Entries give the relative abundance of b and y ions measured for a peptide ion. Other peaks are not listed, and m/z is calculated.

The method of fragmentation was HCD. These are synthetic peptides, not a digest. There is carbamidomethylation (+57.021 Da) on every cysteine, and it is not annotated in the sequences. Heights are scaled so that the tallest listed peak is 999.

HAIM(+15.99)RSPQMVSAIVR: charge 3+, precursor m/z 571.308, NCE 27
175.119 119 y1
209.103 593 b2
313.166 17 b5++
322.187 68 b3
356.682 85 b6++
405.208 17 b7++
458.309 34 y4
469.237 169 b8++
534.758 119 b9++
544.300 85 y10++
545.341 220 y5
584.292 85 b10++
622.351 34 y11++
644.409 119 y6
663.326 34 b12++
695.868 186 y12++
719.868 68 b13++
752.410 999 y13++
769.403 68 b14++
775.449 102 y7
787.929 847 y14++
1000.561 51 y9

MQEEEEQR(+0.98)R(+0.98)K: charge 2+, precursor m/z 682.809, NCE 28
147.113 270 y1
260.106 999 b2
304.198 190 y2
389.149 280 b3
461.283 90 y3
518.192 50 b4
589.342 80 y4
617.289 30 y9++
647.234 80 b5
718.384 130 y5
776.277 30 b6
847.427 140 y6
976.469 160 y7
1105.512 340 y8

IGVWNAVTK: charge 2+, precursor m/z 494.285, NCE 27
147.113 50 y1
171.113 290 b2
248.160 100 y2
270.181 120 b3
347.229 50 y3
359.698 30 y6++
409.232 240 y7++
418.266 60 y4
456.261 30 b4
532.309 270 y5
570.303 20 b5
718.388 939 y6
740.409 10 b7
817.457 280 y7
874.478 999 y8

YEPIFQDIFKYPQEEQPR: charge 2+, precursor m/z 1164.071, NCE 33
175.119 20 y1
272.172 100 y2
293.113 200 b2
390.166 100 b3
400.230 100 y3
503.250 70 b4
529.273 80 y4
650.318 70 b5
658.315 40 y5
778.377 50 b6
786.374 30 y6
839.415 60 y13++
883.427 999 y7
893.404 50 b7
912.949 190 y14++
969.491 10 y15++
1006.488 70 b8
1018.018 699 y16++
1046.490 569 y8
1082.539 40 y17++
1174.585 280 y9
1321.654 350 y10
1434.738 120 y11
1444.715 50 b11
1549.765 100 y12
1677.823 40 y13
1824.891 10 y14

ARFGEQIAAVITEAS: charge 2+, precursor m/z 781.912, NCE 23
106.050 43 y1
177.087 128 y2
228.146 43 b2
306.130 143 y3
407.177 500 y4
437.233 71 b8++
472.751 300 b9++
520.261 528 y5
522.285 970 b10++
561.278 57 b5
578.827 657 b11++
619.330 171 y6
629.351 614 b12++
689.337 71 b6
690.367 71 y7
693.872 671 b13++
729.391 942 b14++
761.404 71 y8
802.421 228 b7
873.458 243 b8
944.495 485 b9
1043.563 999 b10
1156.647 771 b11
1257.695 171 b12
1386.738 57 b13

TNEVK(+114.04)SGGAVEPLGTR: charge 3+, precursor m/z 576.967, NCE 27
175.119 30 y1
216.098 170 b2
223.640 10 y4++
272.166 310 y5++
276.167 10 y2
333.188 120 y3
336.687 10 y6++
345.140 150 b3
386.222 10 y7++
444.209 90 b4
446.272 70 y4
479.733 50 b9++
529.267 30 b10++
543.325 999 y5
593.789 20 b11++
643.347 130 y12++
672.367 410 y6
686.347 50 b5
692.881 90 y13++
757.402 50 y14++
771.436 140 y7
773.379 20 b6
814.424 30 y15++
830.400 20 b7
887.422 10 b8
899.495 40 y9
956.516 60 y10
958.459 160 b9
1043.548 80 y11
1057.527 50 b10
1186.570 30 b11